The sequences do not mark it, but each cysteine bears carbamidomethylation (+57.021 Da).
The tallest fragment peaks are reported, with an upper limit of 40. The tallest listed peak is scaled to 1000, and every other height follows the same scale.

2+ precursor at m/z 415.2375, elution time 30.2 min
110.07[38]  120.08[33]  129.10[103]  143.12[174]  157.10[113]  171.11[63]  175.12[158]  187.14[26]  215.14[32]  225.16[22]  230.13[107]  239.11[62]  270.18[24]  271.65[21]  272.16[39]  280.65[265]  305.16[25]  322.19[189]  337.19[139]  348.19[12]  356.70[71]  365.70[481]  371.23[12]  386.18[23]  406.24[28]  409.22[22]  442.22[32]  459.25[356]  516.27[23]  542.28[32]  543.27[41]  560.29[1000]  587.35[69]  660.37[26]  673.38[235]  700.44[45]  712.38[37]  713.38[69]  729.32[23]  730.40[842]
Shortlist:
* VGITHFR, 99%
PTMs: none
Formula: C38H60N12O9
Monoisotopic mass: 828.4606 Da
Mass error: -0.2 ppm
Matched intensity: 94%
Backbone bonds with an ion: 6 of 6
Source protein: Pre-mRNA-processing-splicing factor 8 (PRPF8, Q6P2Q9)
Stretches of unproven order: none
Fragment ions:
175.12 y1
322.19 y2
459.25 y3
560.29 y4
280.65 y4^2+
673.38 y5
337.19 y5^2+
730.40 y6
365.70 y6^2+
157.10 b2
270.18 b3
371.23 b4
305.16 y2-NH3
442.22 y3-NH3
542.28 y4-H2O
543.27 y4-NH3
271.65 y4-H2O^2+
712.38 y6-H2O
713.38 y6-NH3
356.70 y6-H2O^2+
129.10 a2
406.24 precursor-H2O^2+
143.12 int(GI-CO)
171.11 int(GI)
187.14 int(IT-CO)
215.14 int(IT)
239.11 int(TH)
272.16 int(GIT)
386.18 int(THF)
409.22 int(GITH)
110.07 H immonium
120.08 F immonium

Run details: Source species: Homo sapiens. Spectra were acquired by HCD fragmentation.